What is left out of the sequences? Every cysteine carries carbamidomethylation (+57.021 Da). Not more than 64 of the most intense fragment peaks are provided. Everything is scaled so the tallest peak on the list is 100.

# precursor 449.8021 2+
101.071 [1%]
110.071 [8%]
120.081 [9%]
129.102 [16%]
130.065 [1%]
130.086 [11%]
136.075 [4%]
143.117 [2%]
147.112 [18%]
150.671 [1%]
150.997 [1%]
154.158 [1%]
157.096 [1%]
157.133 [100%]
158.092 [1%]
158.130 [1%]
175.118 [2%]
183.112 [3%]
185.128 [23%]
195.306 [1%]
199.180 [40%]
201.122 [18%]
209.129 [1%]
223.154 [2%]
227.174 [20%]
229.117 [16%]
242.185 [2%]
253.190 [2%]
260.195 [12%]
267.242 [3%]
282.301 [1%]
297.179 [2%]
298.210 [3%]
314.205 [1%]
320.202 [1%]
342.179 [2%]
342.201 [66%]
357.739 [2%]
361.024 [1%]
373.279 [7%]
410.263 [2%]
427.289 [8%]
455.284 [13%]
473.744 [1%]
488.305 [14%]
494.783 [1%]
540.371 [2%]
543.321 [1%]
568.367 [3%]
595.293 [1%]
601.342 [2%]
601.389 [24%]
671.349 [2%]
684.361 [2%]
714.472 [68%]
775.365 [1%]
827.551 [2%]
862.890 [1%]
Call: ALLIDLIK (99%)
Formula: C43H79N9O11
Monoisotopic mass: 897.5899 Da
Error: -0.3 ppm
Intensity explained: 85%
Backbone bonds with an ion: 7 of 7
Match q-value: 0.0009
Peaks accounted for: a2 at 157.13 | y6 at 714.47 | internal-LID at 342.20 | internal-LL-CO at 199.18 | y5 at 601.39 | b2 at 185.13 | internal-LL at 227.17 | y1 at 147.11 | internal-ID-CO at 201.12 | y1-H2O at 129.10 | internal-ID at 229.12 | y4 at 488.31 | internal-LLID at 455.28 | y2 at 260.20 | y1-NH3 at 130.09 | y3 at 373.28 | b3 at 298.21 | y7 at 827.55 | y6^2 at 357.74 | y2-H2O at 242.19

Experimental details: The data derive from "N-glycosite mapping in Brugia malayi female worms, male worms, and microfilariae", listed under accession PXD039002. Species of origin: Brugia malayi. Sample conditions: material: microfilariae; time: microfilariae; treatment: PNGase F deglycosylation in 18O water; extract: total tryptic peptides (no enrichment). For digestion, trypsin was used. Spectra from Q Exactive, fragmentation method HCD.